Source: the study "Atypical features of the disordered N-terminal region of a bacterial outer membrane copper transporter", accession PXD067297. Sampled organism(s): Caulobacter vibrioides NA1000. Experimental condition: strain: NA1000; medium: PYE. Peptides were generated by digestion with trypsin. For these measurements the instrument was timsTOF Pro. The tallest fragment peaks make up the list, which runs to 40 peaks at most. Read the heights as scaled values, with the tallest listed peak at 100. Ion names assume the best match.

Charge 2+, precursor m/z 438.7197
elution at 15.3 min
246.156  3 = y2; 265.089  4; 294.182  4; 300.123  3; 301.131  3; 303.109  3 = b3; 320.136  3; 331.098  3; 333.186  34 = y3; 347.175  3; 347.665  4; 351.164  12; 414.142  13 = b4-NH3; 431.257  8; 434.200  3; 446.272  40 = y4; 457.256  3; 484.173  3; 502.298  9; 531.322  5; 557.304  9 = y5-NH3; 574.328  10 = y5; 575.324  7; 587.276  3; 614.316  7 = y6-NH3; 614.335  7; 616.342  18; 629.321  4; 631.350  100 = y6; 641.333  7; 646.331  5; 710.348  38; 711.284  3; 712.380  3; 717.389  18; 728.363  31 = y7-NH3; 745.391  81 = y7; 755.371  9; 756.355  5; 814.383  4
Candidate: MNGQISAR
Conf.: 99%
Monoisotopic mass: 875.4283 Da; Precursor mass error: -4.0 ppm; Cleavages seen: 6 of 7; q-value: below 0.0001; Taxon: Caulobacter vibrioides